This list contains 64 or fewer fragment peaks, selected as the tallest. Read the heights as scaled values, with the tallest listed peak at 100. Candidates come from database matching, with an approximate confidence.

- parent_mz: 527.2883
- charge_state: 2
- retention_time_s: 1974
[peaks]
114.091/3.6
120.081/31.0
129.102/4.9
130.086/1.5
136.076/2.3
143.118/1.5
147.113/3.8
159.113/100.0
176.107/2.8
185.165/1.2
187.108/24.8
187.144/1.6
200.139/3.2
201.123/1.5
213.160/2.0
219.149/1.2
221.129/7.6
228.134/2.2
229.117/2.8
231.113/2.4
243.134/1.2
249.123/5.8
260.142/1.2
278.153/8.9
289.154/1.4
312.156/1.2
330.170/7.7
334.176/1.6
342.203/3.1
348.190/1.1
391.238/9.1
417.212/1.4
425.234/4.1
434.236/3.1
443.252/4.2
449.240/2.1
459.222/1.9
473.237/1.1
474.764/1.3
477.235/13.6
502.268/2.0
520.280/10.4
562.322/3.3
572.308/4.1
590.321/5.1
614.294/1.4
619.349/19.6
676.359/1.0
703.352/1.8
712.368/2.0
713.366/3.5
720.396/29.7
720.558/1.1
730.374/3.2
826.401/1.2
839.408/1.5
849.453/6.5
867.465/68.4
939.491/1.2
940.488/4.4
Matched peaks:
- y1 +K, 147.113
- y2 +M, 278.153
- y3 +I, 391.238
- y4 +E, 520.280
- y5 +V, 619.349
- y6 +T, 720.396
- y7 +F, 867.465
- y7++, 434.236
- b2 +SV, 187.108
- b3 +F, 334.176
- y1-H2O, 129.102
- y1-NH3, 130.086
- y2-H2O, 260.142
- y4-H2O, 502.268
- y7-H2O, 849.453
- y7-H2O++, 425.234
- y8-H2O++, 474.764
- b4-H2O, 417.212
- a2, 159.113
- int(TV), 201.123
- int(FT-CO), 221.129
- int(VE), 229.117
- int(FT-H2O), 231.113
- int(EI), 243.134
- int(FT), 249.123
- int(VEI), 342.203
- int(VFT), 348.190
- int(TVEI), 443.252
- int(FTVE), 477.235
- F immonium, 120.081
Sequence: SVFTVEIMK
Estimated probability: 99%
Other contenders: none found
Modified residues: none | Calculated monoisotopic mass: 1052.5576 Da | Cleavages seen: 7 of 8 | Protein: Glycosyl hydrolase family 32 domain protein (Celly_0406, F0RIB5) | Location: 169-177 | Organism: Cellulophaga lytica | Observed mass: 1052.562 Da | Residues whose order the peaks leave open: S1-V2

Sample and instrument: Organisms in this study: Cellulophaga lytica and Pseudosulfitobacter pseudonitzschiae. Experimental condition: material: cells from agar colonies; medium: RMAR agar (1.2% agar). Proteolysis was carried out with trypsin. MS/MS on Orbitrap Exploris 480, fragmentation by HCD.